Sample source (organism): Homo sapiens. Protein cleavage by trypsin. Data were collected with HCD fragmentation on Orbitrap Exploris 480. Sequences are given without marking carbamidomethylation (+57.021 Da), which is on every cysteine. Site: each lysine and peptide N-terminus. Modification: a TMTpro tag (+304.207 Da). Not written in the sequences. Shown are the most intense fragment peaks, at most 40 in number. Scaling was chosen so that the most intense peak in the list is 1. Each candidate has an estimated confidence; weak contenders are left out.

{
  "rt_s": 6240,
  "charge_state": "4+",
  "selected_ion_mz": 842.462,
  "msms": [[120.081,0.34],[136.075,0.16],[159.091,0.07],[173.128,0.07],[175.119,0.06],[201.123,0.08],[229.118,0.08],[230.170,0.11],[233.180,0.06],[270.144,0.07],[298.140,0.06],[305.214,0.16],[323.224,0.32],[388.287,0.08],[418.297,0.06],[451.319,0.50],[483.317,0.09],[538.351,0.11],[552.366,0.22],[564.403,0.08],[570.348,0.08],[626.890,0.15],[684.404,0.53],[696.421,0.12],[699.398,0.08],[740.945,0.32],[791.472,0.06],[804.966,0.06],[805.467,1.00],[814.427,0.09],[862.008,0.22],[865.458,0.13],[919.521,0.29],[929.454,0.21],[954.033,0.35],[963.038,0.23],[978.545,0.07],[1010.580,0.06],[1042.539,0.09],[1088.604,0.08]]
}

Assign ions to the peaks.
y1 +K 451.319, y2 +T 552.366, y3 +M(ox) 699.398, y4 +D 814.427, y5 +D 929.454, y6 +L 1042.539, b3^2 +EKV 483.317, b5^2 +SS 570.348, b6^2 +I 626.890, b7^2 +D 684.404, b8^2 +L 740.945, b9^2 +E 805.467, b10^2 +I 862.008, b11^2 +D 919.521, b12^2 +S 963.038, y5-CH4SO 865.458, y6-CH4SO 978.545, b12-H2O^2 954.033, b13-H2O^2 1010.580, SI-CO internal 173.128, SI internal 201.123, ID internal 229.118, intact tag 305.214

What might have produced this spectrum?
EKVSSIDLEIDSLSSLLDDM(ox)TK - confident, 99%

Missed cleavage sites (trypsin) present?
Number missed: 1, directly after K2.

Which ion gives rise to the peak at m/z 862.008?
What appears at m/z 862.008 is b10^2, namely the first 10 residues (EKVSSIDLEI), charge 2+.